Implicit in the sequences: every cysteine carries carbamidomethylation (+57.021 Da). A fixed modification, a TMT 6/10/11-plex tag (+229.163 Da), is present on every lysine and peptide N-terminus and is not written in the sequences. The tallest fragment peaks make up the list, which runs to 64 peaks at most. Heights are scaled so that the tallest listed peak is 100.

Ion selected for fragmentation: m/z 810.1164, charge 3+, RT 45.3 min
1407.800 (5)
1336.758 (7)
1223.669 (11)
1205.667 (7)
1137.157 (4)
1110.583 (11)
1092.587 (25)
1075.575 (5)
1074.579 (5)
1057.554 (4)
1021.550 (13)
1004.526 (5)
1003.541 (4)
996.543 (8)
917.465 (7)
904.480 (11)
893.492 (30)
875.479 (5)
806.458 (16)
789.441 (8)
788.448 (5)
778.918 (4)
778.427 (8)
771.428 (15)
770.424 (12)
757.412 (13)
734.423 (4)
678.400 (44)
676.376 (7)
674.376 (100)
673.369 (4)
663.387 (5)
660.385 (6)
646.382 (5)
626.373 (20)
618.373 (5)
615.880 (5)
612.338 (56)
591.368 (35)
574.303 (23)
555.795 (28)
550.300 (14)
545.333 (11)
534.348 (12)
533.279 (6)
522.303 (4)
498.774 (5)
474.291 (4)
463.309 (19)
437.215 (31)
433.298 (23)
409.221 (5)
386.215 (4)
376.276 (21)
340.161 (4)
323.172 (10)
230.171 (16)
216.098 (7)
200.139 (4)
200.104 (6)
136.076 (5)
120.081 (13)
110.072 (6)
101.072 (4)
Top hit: MLAEPPQNLIAQSQSGTGK (0.99)
Mods: only the fixed ones; Formula: C99[13C]8H180N26[15N]2O33S; Theoretical neutral mass: 2427.3197 Da; Matched intensity: 65%; Backbone bonds with an ion: 16 of 18
Fragment annotation:
* 101.072 = imm Q
* 200.104 = int(AQ)
* 216.098 = int(QS)
* 230.171 = tag ion
* 323.172 = int(PPQ)
* 340.161 = int(PQN)
* 376.276 = y1
* 433.298 = y2
* 437.215 = int(PPQN)
* 474.291 = b2
* 534.348 = y3
* 545.333 = b3
* 550.300 = int(PPQNL)
* 591.368 = y4
* 646.382 = a4
* 660.385 = y5-H2O
* 663.387 = int(PPQNLI)
* 674.376 = b4
* 678.400 = y5
* 771.428 = b5
* 788.448 = y6-H2O
* 806.458 = y6
* 875.479 = y7-H2O
* 893.492 = y7
* 996.543 = b7
* 1003.541 = y8-H2O
* 1004.526 = y8-NH3
* 1021.550 = y8
* 1074.579 = y9-H2O
* 1075.575 = y9-H2O iso1
* 1092.587 = y9
* 1110.583 = b8
* 1205.667 = y10
* 1223.669 = b9
* 1336.758 = b10
* 1407.800 = b11

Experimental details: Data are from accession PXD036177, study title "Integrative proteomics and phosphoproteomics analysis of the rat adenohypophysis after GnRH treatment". The sample is from Rattus norvegicus. Recorded for this sample: material: adenohypophysis; multiplexed conditions: negative control and GnRH (gonadorelin) treated. The proteins underwent trypsin digestion. Measured on Q Exactive HF (HCD).